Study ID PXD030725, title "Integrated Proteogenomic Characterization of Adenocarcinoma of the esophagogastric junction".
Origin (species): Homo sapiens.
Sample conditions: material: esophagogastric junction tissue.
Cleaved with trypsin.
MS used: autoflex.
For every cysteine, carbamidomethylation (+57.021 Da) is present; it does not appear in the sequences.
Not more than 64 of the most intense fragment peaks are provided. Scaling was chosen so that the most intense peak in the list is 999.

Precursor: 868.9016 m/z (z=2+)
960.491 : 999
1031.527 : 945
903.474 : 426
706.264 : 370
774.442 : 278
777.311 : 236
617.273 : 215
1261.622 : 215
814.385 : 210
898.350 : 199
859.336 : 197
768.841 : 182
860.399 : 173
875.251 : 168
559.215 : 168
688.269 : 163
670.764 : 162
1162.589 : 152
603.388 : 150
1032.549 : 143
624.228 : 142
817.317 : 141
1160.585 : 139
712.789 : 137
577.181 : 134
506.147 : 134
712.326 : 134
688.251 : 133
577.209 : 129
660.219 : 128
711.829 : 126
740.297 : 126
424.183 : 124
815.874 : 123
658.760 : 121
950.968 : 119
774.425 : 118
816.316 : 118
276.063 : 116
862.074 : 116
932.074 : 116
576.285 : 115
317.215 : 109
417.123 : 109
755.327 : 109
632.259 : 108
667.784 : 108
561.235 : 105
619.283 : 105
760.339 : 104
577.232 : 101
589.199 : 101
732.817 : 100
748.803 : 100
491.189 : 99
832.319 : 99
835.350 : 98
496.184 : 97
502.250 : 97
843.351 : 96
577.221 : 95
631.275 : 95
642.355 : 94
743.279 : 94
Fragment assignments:
- 317.215: y3 +GIK
- 774.442: y8
- 903.474: y9 +E
- 960.491: y10 +G
- 1031.527: y11 +A
- 1160.585: y12 +E
- 1261.622: y13 +T
- 768.841: y15(2+) +DC
- 577.232: b5
- 706.264: b6 +E
- 777.311: b7 +A
- 760.339: y15-NH3(2+)
- 559.215: b5-H2O
- 688.269: b6-H2O
- 816.316: b8-H2O
- 860.399: prec-NH3(2+)
- 276.063: internal DC
Likeliest peptide: TVDCTEAGEGDVSVGIK [very high]
Formula: C70H117N19O30S
Theoretical neutral mass: 1735.7934 Da
Precursor mass error: -2.8 ppm
Cleavages seen: 8 of 16
Species: Homo sapiens
Measured neutral mass: 1735.789 Da
Cleavage: one end was not made by the enzyme
Order not fixed by the main ion series: T1-V2, D3-C4, G10-V14, G15-K17